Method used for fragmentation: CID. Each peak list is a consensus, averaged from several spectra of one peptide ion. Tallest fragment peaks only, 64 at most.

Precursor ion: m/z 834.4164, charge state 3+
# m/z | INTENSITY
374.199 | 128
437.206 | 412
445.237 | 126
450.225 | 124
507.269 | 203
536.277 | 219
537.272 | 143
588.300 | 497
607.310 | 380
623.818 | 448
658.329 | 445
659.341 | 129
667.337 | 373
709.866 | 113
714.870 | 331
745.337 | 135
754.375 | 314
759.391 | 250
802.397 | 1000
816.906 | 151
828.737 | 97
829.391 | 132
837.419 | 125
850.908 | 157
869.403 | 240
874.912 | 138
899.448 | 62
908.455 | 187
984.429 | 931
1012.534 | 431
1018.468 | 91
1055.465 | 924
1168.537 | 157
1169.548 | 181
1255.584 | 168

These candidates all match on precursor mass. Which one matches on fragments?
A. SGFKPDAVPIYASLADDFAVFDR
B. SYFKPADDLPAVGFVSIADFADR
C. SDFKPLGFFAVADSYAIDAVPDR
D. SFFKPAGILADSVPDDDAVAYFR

SGFKPDAVPIYASLADDFAVFDR, choice A. b and y ions that find a matching peak: 19 for A, 0 for B, 1 for C and 3 for D.

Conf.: 99%
Marked peaks:
- 437.206: y3
- 536.277: y4
- 607.310: y5
- 754.375: y6
- 869.403: y7
- 984.429: y8
- 1055.465: y9
- 1168.537: y10
- 1255.584: y11
- 745.337: y13++
- 802.397: b8
- 899.448: b9
- 450.225: b9++
- 1012.534: b10
- 588.300: b11++
- 623.818: b12++
- 667.337: b13++
- 759.391: b15++
- 816.906: b16++
- 658.329: b13-H2O++
- 714.870: b14-H2O++
- 828.737: p-NH3+++
- 374.199: int(PIY)
- 445.237: int(PIYA)
- 537.272: y4 M+1
- 1169.548: y10 M+1